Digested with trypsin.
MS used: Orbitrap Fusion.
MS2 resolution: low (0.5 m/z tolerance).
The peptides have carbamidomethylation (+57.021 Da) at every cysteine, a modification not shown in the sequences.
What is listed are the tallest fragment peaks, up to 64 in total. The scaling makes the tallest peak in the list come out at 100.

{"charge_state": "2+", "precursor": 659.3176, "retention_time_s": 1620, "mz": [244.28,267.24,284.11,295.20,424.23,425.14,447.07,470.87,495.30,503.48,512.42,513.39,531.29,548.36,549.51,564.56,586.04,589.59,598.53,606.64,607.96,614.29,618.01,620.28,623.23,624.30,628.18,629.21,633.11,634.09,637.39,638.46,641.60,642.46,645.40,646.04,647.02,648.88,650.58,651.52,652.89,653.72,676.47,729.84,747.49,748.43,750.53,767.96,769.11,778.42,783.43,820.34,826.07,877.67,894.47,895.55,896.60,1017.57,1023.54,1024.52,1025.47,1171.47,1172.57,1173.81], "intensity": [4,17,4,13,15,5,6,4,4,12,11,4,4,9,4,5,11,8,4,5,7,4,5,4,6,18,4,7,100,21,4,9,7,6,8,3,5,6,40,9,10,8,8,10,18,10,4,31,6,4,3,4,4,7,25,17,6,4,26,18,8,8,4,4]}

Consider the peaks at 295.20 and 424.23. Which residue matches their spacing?
The gap equals 129.03 and corresponds to glutamate (E), which has a residue mass of 129.04.

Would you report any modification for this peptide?
Negative.

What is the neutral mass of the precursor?
M = (m/z − 1.00728) × 2 = 1316.621 Da.

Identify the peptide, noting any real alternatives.
FFEFAQTYHK [0.99]

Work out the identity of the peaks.
284.11 (y2+), 548.36 (y4+), 676.47 (y5+), 747.49 (y6+), 894.47 (y7+), 1023.54 (y8+), 512.42 (y8++), 586.04 (y9++), 295.20 (b2+), 424.23 (b3+), 1171.47 (b9+), 531.29 (y4-NH3+), 503.48 (y8-H2O++), 624.30 (b5-H2O+), 1017.57 (b8-NH3+), 267.24 (a2+ or y2-NH3+), 650.58 (p-H2O++), 425.14 (b3+ isotope), 549.51 (y4+ isotope), 748.43 (y6+ isotope), 895.55 (y7+ isotope), 1024.52 (y8+ isotope), 1172.57 (b9+ isotope)

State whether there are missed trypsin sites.
No.